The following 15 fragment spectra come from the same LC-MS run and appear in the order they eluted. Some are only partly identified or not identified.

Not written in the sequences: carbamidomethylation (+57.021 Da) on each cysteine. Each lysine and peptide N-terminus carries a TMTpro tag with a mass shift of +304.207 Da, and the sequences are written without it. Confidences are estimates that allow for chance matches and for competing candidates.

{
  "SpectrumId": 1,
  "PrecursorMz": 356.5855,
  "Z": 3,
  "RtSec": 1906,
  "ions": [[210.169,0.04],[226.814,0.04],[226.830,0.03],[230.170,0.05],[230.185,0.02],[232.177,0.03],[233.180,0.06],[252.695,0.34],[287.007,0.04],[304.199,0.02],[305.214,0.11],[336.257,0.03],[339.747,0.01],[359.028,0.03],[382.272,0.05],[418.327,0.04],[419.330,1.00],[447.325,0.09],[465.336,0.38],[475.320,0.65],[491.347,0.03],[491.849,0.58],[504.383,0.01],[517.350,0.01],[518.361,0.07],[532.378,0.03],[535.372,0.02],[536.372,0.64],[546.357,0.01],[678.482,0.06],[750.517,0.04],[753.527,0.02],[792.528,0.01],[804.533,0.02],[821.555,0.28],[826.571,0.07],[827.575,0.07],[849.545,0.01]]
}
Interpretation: unidentified

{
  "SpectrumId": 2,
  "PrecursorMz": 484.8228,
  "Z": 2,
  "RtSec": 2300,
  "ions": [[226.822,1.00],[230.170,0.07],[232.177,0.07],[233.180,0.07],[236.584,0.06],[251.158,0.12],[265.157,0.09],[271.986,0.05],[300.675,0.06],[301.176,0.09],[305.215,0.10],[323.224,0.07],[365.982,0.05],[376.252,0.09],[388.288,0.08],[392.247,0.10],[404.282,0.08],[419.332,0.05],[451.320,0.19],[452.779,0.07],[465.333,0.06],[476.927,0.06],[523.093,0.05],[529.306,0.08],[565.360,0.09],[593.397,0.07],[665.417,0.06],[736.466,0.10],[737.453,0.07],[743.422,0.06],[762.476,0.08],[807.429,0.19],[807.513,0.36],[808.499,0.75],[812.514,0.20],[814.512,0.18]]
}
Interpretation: unknown

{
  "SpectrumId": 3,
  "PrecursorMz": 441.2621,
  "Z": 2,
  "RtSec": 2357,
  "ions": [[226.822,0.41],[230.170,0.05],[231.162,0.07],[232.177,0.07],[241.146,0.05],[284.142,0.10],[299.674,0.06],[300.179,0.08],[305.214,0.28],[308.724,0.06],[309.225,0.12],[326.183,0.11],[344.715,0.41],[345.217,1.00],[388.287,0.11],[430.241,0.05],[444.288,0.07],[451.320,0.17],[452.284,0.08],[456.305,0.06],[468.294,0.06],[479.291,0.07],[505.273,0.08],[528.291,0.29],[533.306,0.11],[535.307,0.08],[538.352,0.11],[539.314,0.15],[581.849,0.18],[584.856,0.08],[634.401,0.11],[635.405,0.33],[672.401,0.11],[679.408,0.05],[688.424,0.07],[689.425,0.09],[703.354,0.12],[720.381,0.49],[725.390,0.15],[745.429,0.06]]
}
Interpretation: unidentified

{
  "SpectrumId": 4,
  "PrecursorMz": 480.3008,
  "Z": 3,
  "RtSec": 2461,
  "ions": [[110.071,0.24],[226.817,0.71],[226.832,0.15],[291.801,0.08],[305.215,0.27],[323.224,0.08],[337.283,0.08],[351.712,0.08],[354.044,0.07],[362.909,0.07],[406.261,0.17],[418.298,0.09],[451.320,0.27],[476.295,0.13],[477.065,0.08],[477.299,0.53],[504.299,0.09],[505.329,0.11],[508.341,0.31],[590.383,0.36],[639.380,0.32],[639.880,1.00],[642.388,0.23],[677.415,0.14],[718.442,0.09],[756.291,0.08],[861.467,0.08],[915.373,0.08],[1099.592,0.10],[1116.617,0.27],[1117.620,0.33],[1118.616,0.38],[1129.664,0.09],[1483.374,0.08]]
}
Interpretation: no confident match

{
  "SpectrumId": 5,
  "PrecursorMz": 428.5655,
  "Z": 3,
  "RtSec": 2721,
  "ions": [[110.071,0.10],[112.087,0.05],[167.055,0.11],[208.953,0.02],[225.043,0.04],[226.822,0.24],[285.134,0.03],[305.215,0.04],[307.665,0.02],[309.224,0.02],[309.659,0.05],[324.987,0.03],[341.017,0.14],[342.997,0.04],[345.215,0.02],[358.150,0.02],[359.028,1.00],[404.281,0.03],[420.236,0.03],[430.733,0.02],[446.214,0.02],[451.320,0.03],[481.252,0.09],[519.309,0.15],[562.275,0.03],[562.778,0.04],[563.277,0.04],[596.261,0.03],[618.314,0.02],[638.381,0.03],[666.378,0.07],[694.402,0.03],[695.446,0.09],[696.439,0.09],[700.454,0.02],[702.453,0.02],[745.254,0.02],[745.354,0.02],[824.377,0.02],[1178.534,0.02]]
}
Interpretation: unknown

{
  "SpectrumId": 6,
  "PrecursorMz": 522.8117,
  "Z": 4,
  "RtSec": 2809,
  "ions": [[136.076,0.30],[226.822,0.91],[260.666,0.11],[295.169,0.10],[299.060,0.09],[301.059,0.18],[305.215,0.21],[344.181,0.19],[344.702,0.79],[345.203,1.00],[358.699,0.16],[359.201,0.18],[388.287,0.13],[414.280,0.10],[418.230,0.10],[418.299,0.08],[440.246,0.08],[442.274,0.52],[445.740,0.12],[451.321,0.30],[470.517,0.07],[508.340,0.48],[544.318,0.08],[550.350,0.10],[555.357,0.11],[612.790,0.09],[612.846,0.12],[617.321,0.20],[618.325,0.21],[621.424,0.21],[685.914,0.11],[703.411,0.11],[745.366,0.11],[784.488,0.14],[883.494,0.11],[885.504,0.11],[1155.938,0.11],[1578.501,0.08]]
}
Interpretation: HIYGDVEKSK (confidence 90%)
Bond coverage: 6 of 9
Protein match: ABC-type Dipeptide transport protein, periplasmic (dppA, Q6MQU9)
Assigned peaks: b1 = 442.274, y1 = 451.321, Y immonium = 136.076, whole tag = 305.215, b5++ = 445.740, b2 = 555.357, y7++ = 685.914, a1 = 414.280, y4++ = 550.350

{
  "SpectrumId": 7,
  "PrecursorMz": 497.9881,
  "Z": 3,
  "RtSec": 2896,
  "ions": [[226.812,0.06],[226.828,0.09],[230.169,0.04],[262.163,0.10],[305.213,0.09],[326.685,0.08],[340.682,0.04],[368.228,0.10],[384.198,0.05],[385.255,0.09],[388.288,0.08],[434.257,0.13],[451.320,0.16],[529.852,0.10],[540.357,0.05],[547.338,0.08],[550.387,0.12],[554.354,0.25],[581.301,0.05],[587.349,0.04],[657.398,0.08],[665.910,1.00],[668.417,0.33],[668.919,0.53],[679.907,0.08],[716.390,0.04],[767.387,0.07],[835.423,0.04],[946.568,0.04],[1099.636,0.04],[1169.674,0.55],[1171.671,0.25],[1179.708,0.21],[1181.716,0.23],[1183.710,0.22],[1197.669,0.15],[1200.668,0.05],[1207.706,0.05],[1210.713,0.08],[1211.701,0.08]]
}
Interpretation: ELQKPLR (confidence 25%); or anything else (confidence 75%)
Assigned peaks: b4++ = 554.354, b1 = 434.257, y6++ = 529.852, y3-NH3 = 368.228, y3 = 385.255, whole tag = 305.213, b2 = 547.338

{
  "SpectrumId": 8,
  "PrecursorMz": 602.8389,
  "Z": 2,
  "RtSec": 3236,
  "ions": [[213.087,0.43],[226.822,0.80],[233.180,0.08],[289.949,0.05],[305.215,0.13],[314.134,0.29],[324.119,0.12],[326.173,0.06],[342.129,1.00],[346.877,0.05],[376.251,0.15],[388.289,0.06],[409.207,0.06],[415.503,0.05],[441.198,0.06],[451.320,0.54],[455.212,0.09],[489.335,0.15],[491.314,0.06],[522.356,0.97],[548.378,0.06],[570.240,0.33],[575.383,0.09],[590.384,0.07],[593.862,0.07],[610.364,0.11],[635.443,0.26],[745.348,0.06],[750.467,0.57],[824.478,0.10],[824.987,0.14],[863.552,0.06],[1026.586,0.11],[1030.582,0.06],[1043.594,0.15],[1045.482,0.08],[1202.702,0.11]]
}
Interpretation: unknown

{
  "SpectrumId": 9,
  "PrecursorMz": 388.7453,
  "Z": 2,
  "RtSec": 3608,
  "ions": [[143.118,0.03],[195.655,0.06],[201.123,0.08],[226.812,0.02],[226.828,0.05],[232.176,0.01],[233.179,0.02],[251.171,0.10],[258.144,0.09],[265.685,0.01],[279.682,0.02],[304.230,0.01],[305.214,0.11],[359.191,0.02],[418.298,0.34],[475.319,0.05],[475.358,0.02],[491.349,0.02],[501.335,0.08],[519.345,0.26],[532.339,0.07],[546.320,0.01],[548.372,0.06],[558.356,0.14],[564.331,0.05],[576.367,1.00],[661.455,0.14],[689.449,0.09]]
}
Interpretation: not identified

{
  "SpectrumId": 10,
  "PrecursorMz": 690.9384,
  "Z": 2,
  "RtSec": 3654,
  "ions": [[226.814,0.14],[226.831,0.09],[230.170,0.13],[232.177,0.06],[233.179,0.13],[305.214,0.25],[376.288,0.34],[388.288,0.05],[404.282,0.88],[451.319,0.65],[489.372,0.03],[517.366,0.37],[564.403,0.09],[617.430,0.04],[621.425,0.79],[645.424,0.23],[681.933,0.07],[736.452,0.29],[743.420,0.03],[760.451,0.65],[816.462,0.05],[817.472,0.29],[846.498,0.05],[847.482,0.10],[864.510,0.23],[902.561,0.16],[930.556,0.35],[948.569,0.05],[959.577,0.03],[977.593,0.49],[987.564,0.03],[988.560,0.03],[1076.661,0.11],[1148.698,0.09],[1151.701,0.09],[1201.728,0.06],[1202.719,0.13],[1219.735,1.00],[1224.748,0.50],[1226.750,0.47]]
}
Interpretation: VLQGLDK (confidence 45%); or anything else (confidence 55%)
Assigned peaks: b1 = 404.282, y1 = 451.319, y6 = 977.593, b2 = 517.366, b6 = 930.556, a1 = 376.288, y4 = 736.452, whole tag = 305.214, y5 = 864.510, b3 = 645.424, a6 = 902.561, y5-NH3 = 847.482, precursor-H2O++ = 681.933, y5-H2O = 846.498, a3 = 617.430, a2 = 489.372, y6-H2O = 959.577

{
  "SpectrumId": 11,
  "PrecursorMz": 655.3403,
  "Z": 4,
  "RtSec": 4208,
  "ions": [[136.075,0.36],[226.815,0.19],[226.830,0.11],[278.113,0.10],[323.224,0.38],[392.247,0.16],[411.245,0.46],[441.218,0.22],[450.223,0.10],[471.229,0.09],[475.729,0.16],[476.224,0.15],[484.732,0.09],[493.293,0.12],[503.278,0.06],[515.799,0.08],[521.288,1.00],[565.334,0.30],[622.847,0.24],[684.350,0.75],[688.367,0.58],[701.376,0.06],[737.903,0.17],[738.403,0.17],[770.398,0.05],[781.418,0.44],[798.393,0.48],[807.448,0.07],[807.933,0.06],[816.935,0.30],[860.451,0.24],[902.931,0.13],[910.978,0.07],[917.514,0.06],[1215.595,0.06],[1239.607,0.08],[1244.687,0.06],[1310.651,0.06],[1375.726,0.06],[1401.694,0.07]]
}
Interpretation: no reliable match

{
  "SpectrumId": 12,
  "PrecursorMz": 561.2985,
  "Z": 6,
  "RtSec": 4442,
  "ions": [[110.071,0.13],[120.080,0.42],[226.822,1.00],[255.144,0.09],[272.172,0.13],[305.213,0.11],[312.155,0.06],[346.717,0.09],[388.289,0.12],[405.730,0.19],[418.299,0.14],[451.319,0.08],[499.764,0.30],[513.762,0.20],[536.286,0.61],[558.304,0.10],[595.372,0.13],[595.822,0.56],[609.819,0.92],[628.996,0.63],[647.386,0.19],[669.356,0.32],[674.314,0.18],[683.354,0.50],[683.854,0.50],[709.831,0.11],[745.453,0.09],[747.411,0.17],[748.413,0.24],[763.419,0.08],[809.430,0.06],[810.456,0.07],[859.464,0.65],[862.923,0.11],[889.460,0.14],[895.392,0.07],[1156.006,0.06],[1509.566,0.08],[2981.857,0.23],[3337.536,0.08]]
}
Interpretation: RHPDGFGFFIPDDKEHPDVYIPR (confidence 90%)
Bond coverage: 9 of 22
Protein match: Ribonuclease R (vacB, Q6MQN7)
Assigned peaks: b8++ = 609.819, y7 = 859.464, y13+++ = 628.996, b7++ = 536.286, b9++ isotope = 683.854, b9++ = 683.354, F immonium = 120.080, b4++ = 405.730, y5 = 647.386, PDDKE internal = 889.460, H immonium = 110.071, y2 = 272.172, whole tag = 305.213, y11+++ = 558.304, y2-NH3 = 255.144, b4 = 810.456, PDV internal = 312.155

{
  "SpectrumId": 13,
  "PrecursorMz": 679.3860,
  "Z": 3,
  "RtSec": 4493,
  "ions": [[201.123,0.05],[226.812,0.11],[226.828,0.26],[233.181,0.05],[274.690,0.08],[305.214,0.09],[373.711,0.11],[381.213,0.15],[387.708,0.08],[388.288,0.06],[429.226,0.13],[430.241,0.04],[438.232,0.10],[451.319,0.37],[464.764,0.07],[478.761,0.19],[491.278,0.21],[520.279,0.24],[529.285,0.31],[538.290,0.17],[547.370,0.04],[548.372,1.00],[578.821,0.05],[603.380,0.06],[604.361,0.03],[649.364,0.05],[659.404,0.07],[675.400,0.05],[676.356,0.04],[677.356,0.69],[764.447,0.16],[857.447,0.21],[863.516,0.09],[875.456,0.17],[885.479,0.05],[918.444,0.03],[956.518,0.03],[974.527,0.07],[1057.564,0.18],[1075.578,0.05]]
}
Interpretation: no confident match

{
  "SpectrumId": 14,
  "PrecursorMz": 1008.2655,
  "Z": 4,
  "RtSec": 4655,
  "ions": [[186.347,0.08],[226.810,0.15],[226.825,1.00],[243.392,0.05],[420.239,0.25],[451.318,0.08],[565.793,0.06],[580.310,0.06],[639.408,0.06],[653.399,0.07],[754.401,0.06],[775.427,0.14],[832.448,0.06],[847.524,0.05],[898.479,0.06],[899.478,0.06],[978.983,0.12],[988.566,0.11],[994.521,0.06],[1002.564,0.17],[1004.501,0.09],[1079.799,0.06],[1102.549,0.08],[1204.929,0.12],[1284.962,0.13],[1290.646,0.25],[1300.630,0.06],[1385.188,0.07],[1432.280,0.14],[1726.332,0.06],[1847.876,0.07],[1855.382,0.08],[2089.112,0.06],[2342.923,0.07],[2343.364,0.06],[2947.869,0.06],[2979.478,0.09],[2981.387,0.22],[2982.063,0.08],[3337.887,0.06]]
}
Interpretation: unknown

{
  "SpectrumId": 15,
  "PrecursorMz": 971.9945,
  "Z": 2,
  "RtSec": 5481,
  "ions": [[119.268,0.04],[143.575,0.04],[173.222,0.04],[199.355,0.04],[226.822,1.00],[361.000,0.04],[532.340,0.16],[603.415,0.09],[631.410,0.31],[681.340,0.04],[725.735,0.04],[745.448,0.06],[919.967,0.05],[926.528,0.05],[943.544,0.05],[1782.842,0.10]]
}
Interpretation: no confident match

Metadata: Sample species: Bdellovibrio bacteriovorus HD100. Conditions of this sample: strain: HD100 and K-12 MG1655; material: cell pellet; genotype: wild type; medium: Ca/HEPES buffer. The protease here was trypsin. The data come from Orbitrap Fusion Lumos.